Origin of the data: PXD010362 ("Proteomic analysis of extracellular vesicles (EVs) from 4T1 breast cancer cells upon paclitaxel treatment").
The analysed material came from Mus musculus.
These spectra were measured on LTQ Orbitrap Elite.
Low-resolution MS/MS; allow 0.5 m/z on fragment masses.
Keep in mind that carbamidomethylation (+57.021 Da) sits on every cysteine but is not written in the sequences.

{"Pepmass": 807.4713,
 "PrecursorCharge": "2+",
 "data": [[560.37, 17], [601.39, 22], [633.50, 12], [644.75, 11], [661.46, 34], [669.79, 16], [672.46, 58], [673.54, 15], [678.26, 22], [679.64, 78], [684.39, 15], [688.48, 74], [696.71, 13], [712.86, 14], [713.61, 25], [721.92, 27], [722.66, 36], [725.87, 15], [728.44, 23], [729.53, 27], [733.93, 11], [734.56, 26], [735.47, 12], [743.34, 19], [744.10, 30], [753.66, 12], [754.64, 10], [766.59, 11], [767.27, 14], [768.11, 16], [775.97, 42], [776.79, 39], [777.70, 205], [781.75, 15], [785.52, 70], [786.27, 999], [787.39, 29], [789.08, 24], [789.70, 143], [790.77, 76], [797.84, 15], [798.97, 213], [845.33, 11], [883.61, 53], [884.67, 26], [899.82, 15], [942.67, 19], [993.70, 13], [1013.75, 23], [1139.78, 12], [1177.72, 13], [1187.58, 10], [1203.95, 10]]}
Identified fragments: none
Plausible peptides: no peptide assigned
Measured neutral mass: 1612.928 Da